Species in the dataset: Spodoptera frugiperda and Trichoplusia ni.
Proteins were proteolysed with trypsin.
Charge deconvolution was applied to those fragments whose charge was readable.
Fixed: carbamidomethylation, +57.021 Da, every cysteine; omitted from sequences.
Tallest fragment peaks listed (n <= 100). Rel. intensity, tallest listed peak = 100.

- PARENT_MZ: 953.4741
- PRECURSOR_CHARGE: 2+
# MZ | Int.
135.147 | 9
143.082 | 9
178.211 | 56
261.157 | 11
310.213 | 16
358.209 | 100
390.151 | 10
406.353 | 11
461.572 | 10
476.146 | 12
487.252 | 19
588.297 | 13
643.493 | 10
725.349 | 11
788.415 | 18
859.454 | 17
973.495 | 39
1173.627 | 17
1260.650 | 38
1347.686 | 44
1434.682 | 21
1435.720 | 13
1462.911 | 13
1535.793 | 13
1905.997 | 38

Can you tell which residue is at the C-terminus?
Lysine, symbol K.

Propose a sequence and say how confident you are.
AALDTSSSSLNASLTEPNK
How sure: 0.99

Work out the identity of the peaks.
358.209 y3 | 1347.686 y13 | 973.495 y9 | 1260.650 y12 | 487.252 y4 | 788.415 y7 | 1173.627 y11 | 859.454 y8 | 588.297 y5 | 261.157 y2 | 143.082 b2

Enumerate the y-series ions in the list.
y2, y3, y4, y5, y7, y8, y9, y11, y12 and y13.